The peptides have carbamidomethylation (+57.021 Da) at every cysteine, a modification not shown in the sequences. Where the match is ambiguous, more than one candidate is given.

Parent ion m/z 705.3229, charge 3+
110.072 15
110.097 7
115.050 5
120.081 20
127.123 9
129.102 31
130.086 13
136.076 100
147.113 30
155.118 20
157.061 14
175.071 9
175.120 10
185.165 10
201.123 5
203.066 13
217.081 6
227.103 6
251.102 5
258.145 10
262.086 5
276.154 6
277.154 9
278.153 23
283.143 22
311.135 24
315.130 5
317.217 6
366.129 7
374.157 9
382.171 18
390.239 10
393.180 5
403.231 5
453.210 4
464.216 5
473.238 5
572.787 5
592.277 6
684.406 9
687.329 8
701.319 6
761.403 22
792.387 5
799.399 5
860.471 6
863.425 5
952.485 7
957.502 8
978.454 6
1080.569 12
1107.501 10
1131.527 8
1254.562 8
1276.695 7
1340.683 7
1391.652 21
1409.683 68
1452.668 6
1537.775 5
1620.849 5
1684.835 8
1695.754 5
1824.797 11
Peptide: SDYFNM(+15.99)PVHM(+15.99)VPTSTVEK [90%]
PTMs: oxidation on M6 and oxidation on M10
Calculated monoisotopic mass: 2112.9496 Da
Backbone bonds with an ion: 8 of 17
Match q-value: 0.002
Residues the ladder does not order: S1-D2, F4-M6, P7-V8, H9-M10, P12-V16
Assignments: 136.076 [Y immonium] | 129.102 [y1-H2O] | 147.113 [y1] | 761.403 [y7] | 120.081 [F immonium] | 110.072 [H immonium] | 130.086 [y1-NH3] | 203.066 [b2] | 1080.569 [y10-CH4SO] | 258.145 [y2-H2O] | 175.071 [a2] | 1684.835 [y15-CH4SO] | 1276.695 [y12-CH4SO] | 1340.683 [y12] | 366.129 [b3] | 276.154 [y2] | 860.471 [y8] | 1537.775 [y14-CH4SO] | 572.787 [y10(2+)] | 792.387 [y14-H2O(2+)]

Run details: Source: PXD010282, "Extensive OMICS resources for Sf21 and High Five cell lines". Species in the dataset: Spodoptera frugiperda and Trichoplusia ni. Protease: trypsin. Where isotope peaks gave a fragment's charge, it was converted to its singly charged m/z.